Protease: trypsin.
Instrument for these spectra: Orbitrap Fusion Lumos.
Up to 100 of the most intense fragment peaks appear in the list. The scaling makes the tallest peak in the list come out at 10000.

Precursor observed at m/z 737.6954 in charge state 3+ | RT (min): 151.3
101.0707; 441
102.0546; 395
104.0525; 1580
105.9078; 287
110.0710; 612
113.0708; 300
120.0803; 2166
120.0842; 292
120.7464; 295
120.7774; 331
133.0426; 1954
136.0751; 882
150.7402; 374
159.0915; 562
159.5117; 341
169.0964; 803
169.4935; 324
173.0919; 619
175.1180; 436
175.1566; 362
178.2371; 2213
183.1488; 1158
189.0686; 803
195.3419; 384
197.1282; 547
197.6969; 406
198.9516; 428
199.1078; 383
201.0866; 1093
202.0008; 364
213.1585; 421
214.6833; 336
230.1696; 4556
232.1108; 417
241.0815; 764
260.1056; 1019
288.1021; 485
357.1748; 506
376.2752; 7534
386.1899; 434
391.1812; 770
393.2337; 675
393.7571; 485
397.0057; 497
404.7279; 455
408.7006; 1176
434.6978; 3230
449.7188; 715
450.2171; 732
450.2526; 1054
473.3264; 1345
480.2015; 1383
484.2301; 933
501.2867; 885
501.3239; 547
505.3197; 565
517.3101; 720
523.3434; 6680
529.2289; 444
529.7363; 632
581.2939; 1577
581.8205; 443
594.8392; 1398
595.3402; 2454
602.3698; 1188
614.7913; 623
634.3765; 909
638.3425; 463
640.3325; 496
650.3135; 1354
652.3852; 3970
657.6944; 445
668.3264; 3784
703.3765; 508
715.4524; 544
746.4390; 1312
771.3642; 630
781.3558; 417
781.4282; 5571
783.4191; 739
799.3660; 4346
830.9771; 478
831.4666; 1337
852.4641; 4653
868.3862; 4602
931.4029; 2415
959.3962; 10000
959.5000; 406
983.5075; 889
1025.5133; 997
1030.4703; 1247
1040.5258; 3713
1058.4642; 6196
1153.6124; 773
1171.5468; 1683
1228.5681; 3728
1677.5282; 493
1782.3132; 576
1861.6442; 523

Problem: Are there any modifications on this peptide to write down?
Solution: Reportable modification: yes; a TMT 6/10/11-plex tag on the N-terminus, carbamidomethylation on C6 and a TMT 6/10/11-plex tag on K15.

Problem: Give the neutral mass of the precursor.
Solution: A neutral mass of 2210.064 Da follows from (m/z − 1.00728) × 3.

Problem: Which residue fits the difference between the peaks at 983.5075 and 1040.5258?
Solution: Delta = 57.0183; match: glycine (G) (residue mass 57.0215).

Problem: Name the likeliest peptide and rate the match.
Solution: (+229.16)-YGMSMC(+57.02)VLGMAEEFK(+229.16)
Match confidence: 99%
Also possible: none in contention

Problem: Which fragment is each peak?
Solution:
y1 +K(+229.16)	376.28
y2 +F	523.34
y3 +E	652.39
y4 +E	781.43
y5 +A	852.46
y6 +M	983.51
y7 +G	1040.53
y8 +L	1153.61
b1 +(+229.16)-Y	393.23
b2 +G	450.25
b3 +M	581.29
b4 +S	668.33
b5 +M	799.37
b6 +C(+57.02)	959.40
b7 +V	1058.46
b8 +L	1171.55
b9 +G	1228.57
y3-H2O	634.38
b4-H2O	650.31
b5-H2O	781.36
a4	640.33
a6	931.40
a7	1030.47
AE-CO internal	173.09
GM internal	189.07
AE internal	201.09
VL internal	213.16
C(+57.02)V-CO internal	232.11
C(+57.02)V internal	260.11
immonium E	102.05
immonium M	104.05
immonium F	120.08
immonium C(cam)	133.04
immonium Y	136.08
cleaved tag	230.17

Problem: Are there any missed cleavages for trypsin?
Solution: None were missed.